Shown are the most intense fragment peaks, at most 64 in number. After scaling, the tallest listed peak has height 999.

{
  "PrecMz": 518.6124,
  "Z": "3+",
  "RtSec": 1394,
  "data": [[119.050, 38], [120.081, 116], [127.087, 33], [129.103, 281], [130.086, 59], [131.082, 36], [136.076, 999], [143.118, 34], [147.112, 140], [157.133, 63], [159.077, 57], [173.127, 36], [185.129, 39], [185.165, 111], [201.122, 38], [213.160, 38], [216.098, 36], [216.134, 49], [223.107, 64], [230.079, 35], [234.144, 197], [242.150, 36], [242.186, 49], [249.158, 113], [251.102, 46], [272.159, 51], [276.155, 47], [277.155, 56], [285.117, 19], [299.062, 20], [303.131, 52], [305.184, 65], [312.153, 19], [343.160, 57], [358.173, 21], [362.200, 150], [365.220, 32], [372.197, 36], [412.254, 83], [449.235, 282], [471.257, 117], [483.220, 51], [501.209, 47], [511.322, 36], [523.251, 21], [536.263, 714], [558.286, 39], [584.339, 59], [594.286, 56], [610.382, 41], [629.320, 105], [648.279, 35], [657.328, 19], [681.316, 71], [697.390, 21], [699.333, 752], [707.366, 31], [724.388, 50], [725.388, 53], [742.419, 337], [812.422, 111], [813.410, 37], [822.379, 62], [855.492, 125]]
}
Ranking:
1. LKNDISALYSSGASK - very high, 99%
Chemical formula: C67H112N18O24; Theoretical neutral mass: 1552.8097 Da; Mass error: +3.7 ppm; Explained intensity: 81%; Backbone bonds with an ion: 11 of 14; Neutral mass: 1552.815 Da
Fragment assignments: {"y1": 147.112, "y2": 234.144, "y3": 305.184, "y4": 362.200, "y5": 449.235, "y6": 536.263, "y7": 699.333, "y8": 812.422, "b2": 242.186, "b4": 471.257, "b5": 584.339, "b7": 742.419, "b8": 855.492, "y1-18": 129.103, "y1-17": 130.086, "y2-18": 216.134, "y7-18": 681.316, "b7-18": 724.388, "b7-17": 725.388, "int SA-28": 131.082, "int AL-28": 157.133, "int SA": 159.077, "int IS-28": 173.127, "int AL": 185.129, "int IS": 201.122, "int SGA": 216.098, "int YS-28": 223.107, "int ND": 230.079, "int LY-28": 249.158, "int YS": 251.102, "int ISA": 272.159, "int LY": 277.155, "int SSGA": 303.131, "int NDI": 343.160, "int KND": 358.173, "imm(Y)": 136.076}

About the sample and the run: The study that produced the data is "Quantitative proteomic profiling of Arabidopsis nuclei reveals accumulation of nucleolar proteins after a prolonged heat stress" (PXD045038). The sample comes from Arabidopsis thaliana. Sample details: strain: Col-0; material: seedling nuclei; time: 15-day-old seedlings; medium: MS medium with 1% sucrose; extract: nuclear protein extract. Enzyme used for proteolysis: trypsin. The experiment used Q Exactive Plus as its mass spectrometer.